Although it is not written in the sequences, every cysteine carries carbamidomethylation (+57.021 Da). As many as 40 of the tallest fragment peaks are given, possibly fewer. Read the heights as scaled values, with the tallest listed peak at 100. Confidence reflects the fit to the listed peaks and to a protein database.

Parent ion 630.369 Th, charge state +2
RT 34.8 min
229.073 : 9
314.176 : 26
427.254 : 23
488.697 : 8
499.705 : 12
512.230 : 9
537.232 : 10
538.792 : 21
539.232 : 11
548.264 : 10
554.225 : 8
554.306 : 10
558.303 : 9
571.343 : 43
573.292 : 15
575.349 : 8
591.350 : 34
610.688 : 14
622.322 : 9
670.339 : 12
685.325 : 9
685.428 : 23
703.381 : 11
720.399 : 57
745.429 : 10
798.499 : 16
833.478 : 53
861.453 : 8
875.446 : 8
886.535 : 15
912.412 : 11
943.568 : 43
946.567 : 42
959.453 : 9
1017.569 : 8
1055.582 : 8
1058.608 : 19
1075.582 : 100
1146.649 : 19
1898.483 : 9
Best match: LAELLEPSIFK
Chance of being right: 99%
PTMs: none | Elemental formula: C60H98N12O17 | Theoretical neutral mass: 1258.7173 Da | Share of listed intensity explained: 45% | Observed mass: 1258.723 Da | Cleavage: one end was not made by the enzyme | Stretches of unproven order: P7-K11
Explained peaks: b3+ at 314.176 | b4+ at 427.254 | y5+ at 591.350 | y6+ at 720.399 | y7+ at 833.478 | y8+ at 946.567 | y9+ at 1075.582 | y10+ at 1146.649

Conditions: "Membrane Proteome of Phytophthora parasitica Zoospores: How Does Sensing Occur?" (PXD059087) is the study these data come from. Biological source: Phytophthora nicotianae. Sample details: material: zoospore flagella membrane fraction; time: zoospore stage; medium: V8 liquid medium, then 2% water agar for 7 days, zoospores released in water; extract: membrane-enriched (Mem-PER), SDS-PAGE gel band in-gel tryptic digest. Enzyme used for proteolysis: trypsin. Run on timsTOF Pro.